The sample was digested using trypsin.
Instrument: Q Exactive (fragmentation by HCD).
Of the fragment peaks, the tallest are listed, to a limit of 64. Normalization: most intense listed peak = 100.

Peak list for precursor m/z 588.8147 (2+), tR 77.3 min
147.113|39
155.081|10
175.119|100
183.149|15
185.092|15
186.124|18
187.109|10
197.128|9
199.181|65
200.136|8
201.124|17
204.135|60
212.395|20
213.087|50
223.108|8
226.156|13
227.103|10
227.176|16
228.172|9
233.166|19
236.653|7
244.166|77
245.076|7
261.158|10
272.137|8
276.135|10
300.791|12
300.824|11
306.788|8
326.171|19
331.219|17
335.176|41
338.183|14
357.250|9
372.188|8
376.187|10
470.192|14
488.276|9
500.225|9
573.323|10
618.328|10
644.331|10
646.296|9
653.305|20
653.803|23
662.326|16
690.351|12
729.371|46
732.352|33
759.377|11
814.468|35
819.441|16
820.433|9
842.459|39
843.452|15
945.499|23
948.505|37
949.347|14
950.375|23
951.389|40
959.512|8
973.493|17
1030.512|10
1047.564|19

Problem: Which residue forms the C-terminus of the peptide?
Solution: Lysine (K).

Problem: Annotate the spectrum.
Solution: 147.113 is y1, 186.124 is y2-H2O, 187.109 is y2-NH3, 204.135 is y2, 272.137 is b2, 335.176 is y3, 729.371 is b7, 842.459 is b8, 945.499 is a9, 973.493 is b9, 1030.512 is b10

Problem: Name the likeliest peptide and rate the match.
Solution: RDFGPVGIMGK
Estimated probability: 98%

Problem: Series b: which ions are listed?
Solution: b2, b7, b8, b9 and b10.

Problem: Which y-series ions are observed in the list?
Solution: y1, y2 and y3.